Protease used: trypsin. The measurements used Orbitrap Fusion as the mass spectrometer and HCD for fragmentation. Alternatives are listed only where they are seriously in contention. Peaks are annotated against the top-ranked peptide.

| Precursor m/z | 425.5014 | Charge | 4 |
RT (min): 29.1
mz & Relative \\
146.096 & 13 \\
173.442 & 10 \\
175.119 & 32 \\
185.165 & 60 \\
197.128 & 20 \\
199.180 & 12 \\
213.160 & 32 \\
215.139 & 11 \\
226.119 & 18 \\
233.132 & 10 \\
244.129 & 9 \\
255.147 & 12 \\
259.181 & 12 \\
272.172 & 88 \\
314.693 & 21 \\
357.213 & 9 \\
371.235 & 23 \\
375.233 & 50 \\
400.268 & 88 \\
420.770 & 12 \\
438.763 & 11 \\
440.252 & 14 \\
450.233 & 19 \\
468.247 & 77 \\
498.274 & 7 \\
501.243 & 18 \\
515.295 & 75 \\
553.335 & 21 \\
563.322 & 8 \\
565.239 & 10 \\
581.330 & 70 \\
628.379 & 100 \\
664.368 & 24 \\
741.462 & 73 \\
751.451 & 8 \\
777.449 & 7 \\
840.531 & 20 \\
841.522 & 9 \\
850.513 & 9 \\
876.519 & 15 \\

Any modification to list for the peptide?
Yes. Reportable: oxidation on M6.

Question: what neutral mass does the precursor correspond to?
Multiplying (m/z − 1.00728) by 4 gives a neutral mass of 1697.976 Da.

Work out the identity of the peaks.
175.119 [y1], 272.172 [y2], 400.268 [y3], 515.295 [y4], 628.379 [y5], 314.693 [y5++], 741.462 [y6], 840.531 [y7], 420.770 [y7++], 255.147 [y2-NH3], 468.247 [b4-H2O], 581.330 [b5-H2O], 215.139 [a2], 185.165 [internal IV-CO], 213.160 [internal IV], 244.129 [internal KD], 357.213 [internal LKD]

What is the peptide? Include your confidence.
ELKDLM(ox)IVILDKPR
How sure: high

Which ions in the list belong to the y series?
y1, y2, y3, y4, y5, y6 and y7.

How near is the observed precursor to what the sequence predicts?
theoretical_mz=425.5010; error=+0.9 ppm.

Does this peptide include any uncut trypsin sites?
The missed-cleavage count is 1, with no cut after K3.

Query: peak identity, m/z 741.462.
The ion y6 accounts for m/z 741.462: the last 6 residues (ILDKPR), charge 1+.